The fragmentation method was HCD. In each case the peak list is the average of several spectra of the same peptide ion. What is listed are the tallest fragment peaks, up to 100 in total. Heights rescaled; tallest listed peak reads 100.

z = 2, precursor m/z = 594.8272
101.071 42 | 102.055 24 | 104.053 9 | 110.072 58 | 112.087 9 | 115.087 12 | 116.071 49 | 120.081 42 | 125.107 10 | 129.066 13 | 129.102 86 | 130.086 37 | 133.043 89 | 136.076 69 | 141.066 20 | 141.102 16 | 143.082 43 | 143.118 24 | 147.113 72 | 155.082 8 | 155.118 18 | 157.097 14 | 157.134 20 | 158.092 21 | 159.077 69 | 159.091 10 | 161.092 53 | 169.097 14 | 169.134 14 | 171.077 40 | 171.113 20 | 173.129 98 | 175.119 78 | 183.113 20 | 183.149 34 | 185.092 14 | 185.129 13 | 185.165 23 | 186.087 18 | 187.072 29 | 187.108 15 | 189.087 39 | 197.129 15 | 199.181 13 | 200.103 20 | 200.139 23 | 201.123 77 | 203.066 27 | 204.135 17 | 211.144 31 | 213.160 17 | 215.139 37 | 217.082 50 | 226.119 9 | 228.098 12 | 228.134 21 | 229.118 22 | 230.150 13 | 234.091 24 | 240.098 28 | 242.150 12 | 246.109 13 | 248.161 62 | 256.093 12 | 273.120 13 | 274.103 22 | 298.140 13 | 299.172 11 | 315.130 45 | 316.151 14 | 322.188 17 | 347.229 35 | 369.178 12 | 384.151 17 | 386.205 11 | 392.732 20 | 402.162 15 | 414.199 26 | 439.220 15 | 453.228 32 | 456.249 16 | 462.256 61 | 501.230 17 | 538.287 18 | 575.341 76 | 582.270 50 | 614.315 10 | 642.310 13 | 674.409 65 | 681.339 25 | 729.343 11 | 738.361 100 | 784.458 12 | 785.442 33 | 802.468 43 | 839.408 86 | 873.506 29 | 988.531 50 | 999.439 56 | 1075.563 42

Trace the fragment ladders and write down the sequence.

The 2+ precursor at m/z 594.8272 corresponds to a neutral mass of 1187.640 Da.

The y series is read from the C-terminus and starts from water plus a proton (19.018):
y1 147.113: +128.095 = K
y2 248.161: +101.048 = T
y3 347.229: +99.068 = V
y4 462.256: +115.027 = D
y5 575.341: +113.085 = L/I
y6 674.409: +99.068 = V
y7 802.468: +128.059 = Q
y8 873.506: +71.038 = A
y9 988.531: +115.025 = perhaps D
y10 1075.563: +87.032 = S
From the final y ion to the full peptide (MH+): 113.08 = L/I

b series from the N-terminal end, starting value H+ (1.007):
b2 201.123: +200.116 = possibly L/I + S, or T + V
b3 316.151: +115.028 = perhaps D
b ion 614.315: +298.164 = a gap that this step does not resolve

Together the steps give LS<gap 115.028>AQVLDVTK, with each open stretch written as its mass. L is written for L/I.

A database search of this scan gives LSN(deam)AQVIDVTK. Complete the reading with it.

115.028 Da is N(deam), whose residues add up to 115.027.
Total: 1187.640 Da calculated, 1187.640 Da from the precursor.

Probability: 99%
Peak labels:
m/z 101.071: imm(Q)
m/z 129.102: y1-H2O
m/z 130.086: y1-NH3
m/z 147.113: y1
m/z 173.129: a2
m/z 183.113: b2-H2O
m/z 201.123: b2
m/z 230.150: y2-H2O
m/z 248.161: y2
m/z 256.093: internal-SN(deam)A-H2O
m/z 274.103: internal-SN(deam)A
m/z 298.140: b3-H2O
m/z 299.172: internal-AQV
m/z 315.130: internal-N(deam)AQ
m/z 316.151: b3
m/z 347.229: y3
m/z 369.178: b4-H2O
m/z 392.732: y7-H2O++
m/z 402.162: internal-SN(deam)AQ
m/z 414.199: internal-N(deam)AQV
m/z 456.249: internal-QVID
m/z 462.256: y4
m/z 538.287: y10++
m/z 575.341: y5
m/z 614.315: b6
m/z 674.409: y6
m/z 784.458: y7-H2O
m/z 785.442: y7-NH3
m/z 802.468: y7
m/z 873.506: y8
m/z 988.531: y9
m/z 1075.563: y10